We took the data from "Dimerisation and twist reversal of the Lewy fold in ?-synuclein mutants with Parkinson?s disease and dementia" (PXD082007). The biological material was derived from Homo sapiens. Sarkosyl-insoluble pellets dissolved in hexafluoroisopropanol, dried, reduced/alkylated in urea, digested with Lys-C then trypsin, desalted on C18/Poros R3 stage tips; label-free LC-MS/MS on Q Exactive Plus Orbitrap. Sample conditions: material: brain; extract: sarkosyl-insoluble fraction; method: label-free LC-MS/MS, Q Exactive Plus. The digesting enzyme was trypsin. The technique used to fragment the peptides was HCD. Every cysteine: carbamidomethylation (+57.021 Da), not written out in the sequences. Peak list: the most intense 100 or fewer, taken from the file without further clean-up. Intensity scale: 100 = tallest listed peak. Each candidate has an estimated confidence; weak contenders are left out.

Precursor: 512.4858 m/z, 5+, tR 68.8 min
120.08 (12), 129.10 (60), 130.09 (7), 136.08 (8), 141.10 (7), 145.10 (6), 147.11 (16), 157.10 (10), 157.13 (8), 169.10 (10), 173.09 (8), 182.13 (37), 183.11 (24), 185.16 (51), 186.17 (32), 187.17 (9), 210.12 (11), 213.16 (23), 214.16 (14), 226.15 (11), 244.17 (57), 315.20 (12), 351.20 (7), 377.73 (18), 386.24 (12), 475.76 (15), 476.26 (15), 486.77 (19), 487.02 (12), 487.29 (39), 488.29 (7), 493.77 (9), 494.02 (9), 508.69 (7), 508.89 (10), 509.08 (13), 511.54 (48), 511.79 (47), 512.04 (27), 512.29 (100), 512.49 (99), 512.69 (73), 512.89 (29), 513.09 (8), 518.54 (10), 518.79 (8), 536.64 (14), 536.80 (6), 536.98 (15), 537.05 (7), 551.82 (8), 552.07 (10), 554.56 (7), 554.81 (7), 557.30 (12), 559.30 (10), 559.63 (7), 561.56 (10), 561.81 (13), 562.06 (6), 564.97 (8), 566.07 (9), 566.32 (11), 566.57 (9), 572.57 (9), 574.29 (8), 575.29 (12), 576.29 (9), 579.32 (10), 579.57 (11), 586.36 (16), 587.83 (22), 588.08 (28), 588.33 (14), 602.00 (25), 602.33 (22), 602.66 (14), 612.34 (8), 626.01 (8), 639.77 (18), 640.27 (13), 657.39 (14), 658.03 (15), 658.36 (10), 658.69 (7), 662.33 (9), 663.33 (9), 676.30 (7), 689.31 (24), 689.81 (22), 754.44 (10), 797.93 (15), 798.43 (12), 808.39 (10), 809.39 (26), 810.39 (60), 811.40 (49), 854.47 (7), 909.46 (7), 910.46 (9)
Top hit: [Gln->pyro-Glu]-QVSGPERTIPITREEKPAVTAAPK (very likely, 90%)
Modified residues: cyclisation to pyroglutamate on the N-terminus
Theoretical neutral mass: 2557.3864 Da
Mass error: +2.4 ppm
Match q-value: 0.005
Source protein: Alpha-crystallin B chain (CRYAB, P02511)
Measured neutral mass: 2557.393 Da
Order not fixed by the main ion series: Q1-I9, P10-K16
Peak identities: 147.11: y1 | 244.17: y2 | 315.20: y3 | 386.24: y4 | 487.29: y5 | 586.36: y6 | 657.39: y7 | 754.44: y8 | 377.73: y8(2+) | 536.64: y15(3+) | 129.10: y1-H2O | 130.09: y1-NH3 | 226.15: y2-H2O | 561.81: y11-H2O(2+) | 183.11: a2 | 508.89: p-H2O(5+) | 509.08: p-NH3(5+) | 512.49: p(5+) | 488.29: y5+i | 512.69: p(5+)+i | 512.89: p(5+)+2i | 513.09: p(5+)+3i | 536.98: y15(3+)+i